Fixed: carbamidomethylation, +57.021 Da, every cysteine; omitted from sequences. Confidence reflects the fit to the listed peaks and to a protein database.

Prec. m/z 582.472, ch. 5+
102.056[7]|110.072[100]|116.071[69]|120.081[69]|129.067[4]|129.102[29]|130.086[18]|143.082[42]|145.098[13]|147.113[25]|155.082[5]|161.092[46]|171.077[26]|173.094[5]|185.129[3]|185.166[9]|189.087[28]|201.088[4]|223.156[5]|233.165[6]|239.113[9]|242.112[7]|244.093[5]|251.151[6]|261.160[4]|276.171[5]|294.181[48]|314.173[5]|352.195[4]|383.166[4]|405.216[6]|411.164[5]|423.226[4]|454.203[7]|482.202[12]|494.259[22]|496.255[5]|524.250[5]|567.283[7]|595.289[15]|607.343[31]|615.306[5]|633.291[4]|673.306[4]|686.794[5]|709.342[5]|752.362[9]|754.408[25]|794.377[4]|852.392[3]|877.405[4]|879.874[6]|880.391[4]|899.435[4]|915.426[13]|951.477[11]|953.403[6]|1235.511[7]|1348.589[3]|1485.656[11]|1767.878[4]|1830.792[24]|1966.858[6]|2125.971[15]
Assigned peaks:
mz,ion
147.113,y1
294.181,y2
423.226,y3
494.259,y4
607.343,y5
754.408,y6
1767.878,y14
2125.971,y18
709.342,y18^3
189.087,b2
673.306,b19^3
129.102,y1-H2O
130.086,y1-NH3
276.171,y2-H2O
405.216,y3-H2O
171.077,b2-H2O
242.112,b3-H2O
161.092,a2
129.067,int AG
145.098,int TA-CO
155.082,int TA-H2O
173.094,int TA
185.129,int IA
201.088,int AE
223.156,int HL-CO
233.165,int FI-CO
239.113,int TH
244.093,int AGD
251.151,int HL
261.160,int FI
314.173,int IAE
411.164,int GDTH
102.056,Imm-E
110.072,Imm-H
120.081,Imm-F
Ranking:
  STAGDTHLGGEDFDNRMVNHFIAEFK (prob. 90%)
Mods: none
Calculated monoisotopic mass: 2907.3246 Da
Precursor neutral mass: 2907.324 Da
Order not shown by the fragments: S1-T2, A3-L8, G9-D12, F13-N19

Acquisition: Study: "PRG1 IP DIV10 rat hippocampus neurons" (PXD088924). Species of origin: Rattus norvegicus. Sample details: material: primary hippocampal neurons, immunoprecipitate; time: 10 days in vitro. Digested with trypsin. These spectra were measured on Q Exactive HF-X. Processing: isotope clusters collapsed and converted to charge 1; other peaks left as measured.